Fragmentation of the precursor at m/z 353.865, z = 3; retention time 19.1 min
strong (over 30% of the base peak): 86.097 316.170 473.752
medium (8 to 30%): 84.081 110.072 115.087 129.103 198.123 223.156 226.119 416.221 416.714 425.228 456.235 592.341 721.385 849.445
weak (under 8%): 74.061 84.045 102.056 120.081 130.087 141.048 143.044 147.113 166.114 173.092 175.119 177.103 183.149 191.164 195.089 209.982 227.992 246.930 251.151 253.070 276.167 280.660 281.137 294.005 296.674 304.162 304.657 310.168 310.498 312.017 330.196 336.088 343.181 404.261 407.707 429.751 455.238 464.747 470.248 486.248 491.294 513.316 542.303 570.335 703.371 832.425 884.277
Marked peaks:
74.061: imm T
84.045: imm E-H2O
84.081: imm K-NH3
86.097: imm L/I
102.056: imm E
175.119: y1
183.149: a2
198.123: int PQ-CO
226.119: int PQ
276.167: y2
296.674: y5++
316.170: y8+++
404.261: y3
416.221: y7-H2O++
416.714: y7-NH3++
425.228: y7++
464.747: y8-H2O++
473.752: y8++
491.294: y4
592.341: y5
703.371: y6-H2O
721.385: y6
832.425: y7-NH3
849.445: y7
Leading candidate: IPQETSKTR
How sure: confident
Next best: none in contention
PTMs: none; Calculated monoisotopic mass: 1058.5720 Da; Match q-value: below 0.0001; Protein: DNA-directed RNA polymerase subunit beta' (rpoC, Q9HWC9); Protein's organism: Pseudomonas aeruginosa; Stretches of unproven order: none

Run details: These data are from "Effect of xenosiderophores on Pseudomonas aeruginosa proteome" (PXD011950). The sample analysed here came from Pseudomonas aeruginosa PAO1. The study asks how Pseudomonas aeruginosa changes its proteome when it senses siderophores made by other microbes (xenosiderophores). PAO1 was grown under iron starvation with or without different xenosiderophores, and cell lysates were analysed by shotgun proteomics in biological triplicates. Experimental condition: strain: PAO1; material: cell lysate; medium: iron-starvation medium. Protein cleavage by trypsin. Instrument used: Q Exactive.